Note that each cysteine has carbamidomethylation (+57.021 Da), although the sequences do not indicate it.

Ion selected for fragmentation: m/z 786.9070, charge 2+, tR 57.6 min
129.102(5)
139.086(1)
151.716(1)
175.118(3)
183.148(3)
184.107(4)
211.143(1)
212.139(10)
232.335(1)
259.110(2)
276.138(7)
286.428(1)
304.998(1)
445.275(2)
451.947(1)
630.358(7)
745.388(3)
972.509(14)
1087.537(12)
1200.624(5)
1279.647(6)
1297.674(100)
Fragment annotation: 175.118: y1 +R; 630.358: y5; 745.388: y6 +D; 972.509: y8 +NL; 1087.537: y9 +D; 1200.624: y10 +I; 1297.674: y11 +P; 276.138: b2 +M(ox)K; 212.139: b2-64; 259.110: b2-17; 183.148: int(PI-28); 211.143: int(PI)
Candidate: M(ox)KPIDNLDNLLDR, 99%
Modifications: oxidation on M1 | Monoisotopic mass: 1571.7977 Da | Precursor error: +1.1 ppm | Matched intensity: 87% | Bond coverage: 7 of 12 | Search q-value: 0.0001 | Organism: Staphylococcus aureus | Measured neutral mass: 1571.799 Da | Order not fixed by the main ion series: M1-K2, N6-L7, N9-D12

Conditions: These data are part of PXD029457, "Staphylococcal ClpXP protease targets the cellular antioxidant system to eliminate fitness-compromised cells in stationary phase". Taxonomy: Staphylococcus aureus. Peptides were produced with trypsin as the protease. Data acquired on Orbitrap Fusion Lumos.